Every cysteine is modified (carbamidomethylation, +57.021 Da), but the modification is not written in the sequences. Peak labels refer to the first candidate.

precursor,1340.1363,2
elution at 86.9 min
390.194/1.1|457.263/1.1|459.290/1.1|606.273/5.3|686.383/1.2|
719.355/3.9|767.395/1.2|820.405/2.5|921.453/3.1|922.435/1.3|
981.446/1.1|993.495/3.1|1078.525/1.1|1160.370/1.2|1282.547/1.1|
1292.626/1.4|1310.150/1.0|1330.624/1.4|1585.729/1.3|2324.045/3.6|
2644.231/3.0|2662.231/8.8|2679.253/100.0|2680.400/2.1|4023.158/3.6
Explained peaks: {"y3 +QDK": 390.194, "y5 +TD": 606.273, "y6 +L": 719.355, "y7 +T": 820.405, "y8 +T": 921.453, "y12": 1292.626, "y20": 2324.045, "b4": 457.263, "b6 +FY": 767.395, "parent": 2679.253}
Likeliest peptide: ELITFYDNVYENSVATTLTDQDK (prob. 90%)
Calculated mass: 2678.2599 Da
Error: -0.7 ppm
Share of listed intensity explained: 79%
Backbone bonds with an ion: 9 of 22
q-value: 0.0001
Stretches of unproven order: E1-I3, F5-Y6, D7-E11, N12-A15, T19-D20, Q21-K23

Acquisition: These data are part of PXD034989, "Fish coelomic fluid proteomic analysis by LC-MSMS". The digesting enzyme was trypsin. Measurements were performed with timsTOF Pro as the instrument.